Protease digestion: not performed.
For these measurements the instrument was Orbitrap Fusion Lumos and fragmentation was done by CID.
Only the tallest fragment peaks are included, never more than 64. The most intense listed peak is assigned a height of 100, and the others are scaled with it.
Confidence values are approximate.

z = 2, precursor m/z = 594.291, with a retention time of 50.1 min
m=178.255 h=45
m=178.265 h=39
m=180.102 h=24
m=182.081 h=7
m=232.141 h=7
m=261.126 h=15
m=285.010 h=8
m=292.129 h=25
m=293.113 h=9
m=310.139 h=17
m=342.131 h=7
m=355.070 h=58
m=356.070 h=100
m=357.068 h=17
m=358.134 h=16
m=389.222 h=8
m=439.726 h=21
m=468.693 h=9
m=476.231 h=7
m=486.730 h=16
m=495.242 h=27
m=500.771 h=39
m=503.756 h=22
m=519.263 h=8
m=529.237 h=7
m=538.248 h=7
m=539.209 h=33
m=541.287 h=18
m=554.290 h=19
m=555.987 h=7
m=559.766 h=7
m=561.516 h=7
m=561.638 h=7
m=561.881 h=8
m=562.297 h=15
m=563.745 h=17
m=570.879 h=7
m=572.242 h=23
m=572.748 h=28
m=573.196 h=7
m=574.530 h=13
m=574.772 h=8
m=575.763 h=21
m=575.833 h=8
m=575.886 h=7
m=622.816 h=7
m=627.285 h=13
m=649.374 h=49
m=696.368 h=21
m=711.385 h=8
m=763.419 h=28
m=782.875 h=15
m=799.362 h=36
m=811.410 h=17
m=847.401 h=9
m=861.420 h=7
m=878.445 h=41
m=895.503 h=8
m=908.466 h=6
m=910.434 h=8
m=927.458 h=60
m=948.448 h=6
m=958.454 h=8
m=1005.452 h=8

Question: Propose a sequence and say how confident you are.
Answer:
  IM(+15.99)KFINDQY (confident)

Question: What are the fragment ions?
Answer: 182.081 (y1+ +Y), 310.139 (y2+ +Q), 539.209 (y4+ +ND), 799.362 (y6+ +FI), 927.458 (y7+ +K), 261.126 (b2+ +IM(+15.99)), 389.222 (b3+ +K), 649.374 (b5+ +FI), 763.419 (b6+ +N), 878.445 (b7+ +D), 439.726 (b7++), 503.756 (b8++ +Q), 292.129 (y2-H2O+), 293.113 (y2-NH3+), 910.434 (y7-NH3+), 529.237 (y8-NH3++), 519.263 (b4-NH3+), 861.420 (b7-NH3+), 495.242 (b8-NH3++), 562.297 (parent-CH4SO++), 358.134 (int. NDQ)

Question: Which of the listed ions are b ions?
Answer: b2, b3, b5, b6, b7 and b8.

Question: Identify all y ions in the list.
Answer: y1, y2, y4, y6 and y7.

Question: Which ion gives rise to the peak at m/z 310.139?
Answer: The signal at m/z 310.139 is annotated y2+: the last 2 residues (QY), charge 1+.